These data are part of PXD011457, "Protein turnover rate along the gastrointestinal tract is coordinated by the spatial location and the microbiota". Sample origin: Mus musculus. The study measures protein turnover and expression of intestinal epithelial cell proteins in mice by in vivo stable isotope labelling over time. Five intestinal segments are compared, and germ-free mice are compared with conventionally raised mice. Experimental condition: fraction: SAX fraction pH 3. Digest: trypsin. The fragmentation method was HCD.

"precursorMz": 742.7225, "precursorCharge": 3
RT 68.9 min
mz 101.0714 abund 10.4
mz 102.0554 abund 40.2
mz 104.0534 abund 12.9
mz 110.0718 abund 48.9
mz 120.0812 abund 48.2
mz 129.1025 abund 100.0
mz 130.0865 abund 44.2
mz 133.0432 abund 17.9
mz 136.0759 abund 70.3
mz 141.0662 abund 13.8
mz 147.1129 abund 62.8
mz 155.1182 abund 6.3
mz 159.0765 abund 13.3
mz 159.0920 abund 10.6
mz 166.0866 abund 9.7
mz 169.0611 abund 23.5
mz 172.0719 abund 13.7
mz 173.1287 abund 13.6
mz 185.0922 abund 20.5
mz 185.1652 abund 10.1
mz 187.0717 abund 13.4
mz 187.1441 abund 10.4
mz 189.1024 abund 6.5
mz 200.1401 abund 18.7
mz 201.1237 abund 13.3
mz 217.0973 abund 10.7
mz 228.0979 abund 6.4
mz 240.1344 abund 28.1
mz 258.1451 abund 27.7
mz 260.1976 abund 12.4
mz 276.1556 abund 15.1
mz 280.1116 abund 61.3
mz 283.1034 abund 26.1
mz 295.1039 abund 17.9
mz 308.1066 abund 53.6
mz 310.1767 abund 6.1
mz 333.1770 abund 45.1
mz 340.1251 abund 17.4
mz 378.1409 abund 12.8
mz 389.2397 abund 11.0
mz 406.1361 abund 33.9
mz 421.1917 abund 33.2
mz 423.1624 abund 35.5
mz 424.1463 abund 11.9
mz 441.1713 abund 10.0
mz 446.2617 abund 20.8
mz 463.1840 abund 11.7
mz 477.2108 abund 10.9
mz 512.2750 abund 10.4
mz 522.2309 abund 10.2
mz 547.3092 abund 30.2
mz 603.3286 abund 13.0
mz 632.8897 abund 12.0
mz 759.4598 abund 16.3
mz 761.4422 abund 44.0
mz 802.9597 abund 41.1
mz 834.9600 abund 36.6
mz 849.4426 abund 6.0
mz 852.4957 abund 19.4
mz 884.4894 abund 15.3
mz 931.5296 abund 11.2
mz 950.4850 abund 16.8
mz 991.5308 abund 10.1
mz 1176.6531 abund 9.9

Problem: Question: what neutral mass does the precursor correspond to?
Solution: It comes to 2225.146 Da, via (m/z − 1.00728) × 3.

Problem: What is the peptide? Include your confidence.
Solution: {"EGNGTVM[+15.9949]GAEIRHVLVTLGEK": "99%"}

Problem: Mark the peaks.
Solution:
a1	102.0554
imm(M)	104.0534
imm(H)	110.0718
y1-H2O	129.1025
y1-NH3	130.0865
y1	147.1129
a2	159.0765
b2-H2O	169.0611
b2	187.0717
y2-H2O	258.1451
y2	276.1556
b3-H2O	283.1034
y3	333.1770
b4-H2O	340.1251
b5-H2O	441.1713
y4	446.2617
y5	547.3092
y11++	632.8897
y7	759.4598
y14++	761.4422
y15-CH4SO++	802.9597
y15++	834.9600
y16-CH4SO++	852.4957
y16++	884.4894

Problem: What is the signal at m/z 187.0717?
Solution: Peak m/z 187.0717 -> b2: the first 2 residues (EG), charge 1+.

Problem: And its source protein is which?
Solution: Myosin light polypeptide 6 (Myl6, Q60605), residues 99 to 119.

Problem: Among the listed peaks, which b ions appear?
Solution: b2.

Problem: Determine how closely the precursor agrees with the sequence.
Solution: With a calculated m/z of 742.7231, the error comes to -0.8 ppm.